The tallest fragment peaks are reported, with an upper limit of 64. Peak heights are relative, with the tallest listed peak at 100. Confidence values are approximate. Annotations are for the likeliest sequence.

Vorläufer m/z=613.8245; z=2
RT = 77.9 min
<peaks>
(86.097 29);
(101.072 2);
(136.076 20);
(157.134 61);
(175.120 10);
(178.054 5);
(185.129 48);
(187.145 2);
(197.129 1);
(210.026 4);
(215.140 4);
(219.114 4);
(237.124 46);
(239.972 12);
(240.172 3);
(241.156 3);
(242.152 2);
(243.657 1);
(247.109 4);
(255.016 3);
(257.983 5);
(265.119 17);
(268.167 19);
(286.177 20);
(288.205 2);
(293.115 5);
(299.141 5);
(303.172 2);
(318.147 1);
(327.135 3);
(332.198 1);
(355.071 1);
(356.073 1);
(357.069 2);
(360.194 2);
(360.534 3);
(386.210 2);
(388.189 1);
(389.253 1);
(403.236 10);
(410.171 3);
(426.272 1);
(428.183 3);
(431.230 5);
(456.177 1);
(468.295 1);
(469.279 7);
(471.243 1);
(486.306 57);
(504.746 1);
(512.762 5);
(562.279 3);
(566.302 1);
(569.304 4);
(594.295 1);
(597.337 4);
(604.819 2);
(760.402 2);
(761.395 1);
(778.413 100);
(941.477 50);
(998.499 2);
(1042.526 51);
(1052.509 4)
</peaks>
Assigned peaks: y1 +R at 175.120; y2 +L at 288.205; y3 +T at 389.253; y4 +P at 486.306; y6 +YE at 778.413; y7 +Y at 941.477; y7²⁺ at 471.243; y8 +T at 1042.526; b2 +AL at 185.129; b3 +T at 286.177; y4-H2O at 468.295; y4-NH3 at 469.279; y5-H2O at 597.337; y6-H2O at 760.402; y8-H2O²⁺ at 512.762; y9-H2O²⁺ at 569.304; b3-H2O at 268.167; b4-H2O at 431.230; b5-H2O at 594.295; a2 at 157.134; precursor-H2O²⁺ at 604.819; int LT-CO at 187.145; int LT-H2O at 197.129; int LT at 215.140; int TY-CO at 237.124; int TY-H2O at 247.109; int TY at 265.119; int YE at 293.115; int YY-CO at 299.141; int YY at 327.135; int TYY-H2O at 410.171; int TYY at 428.183; int YYE at 456.177; immonium L/I at 86.097; immonium Y at 136.076
Peptide call: ALTYYEPTLR [secure, 99%]
Modifications: none
Molecular formula: C57H87N13O17
Calculated mass: 1225.6343 Da
Matched intensity: 88%
Cleavages seen: 7 of 9

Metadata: Enzyme: trypsin. For these measurements the instrument was Q Exactive.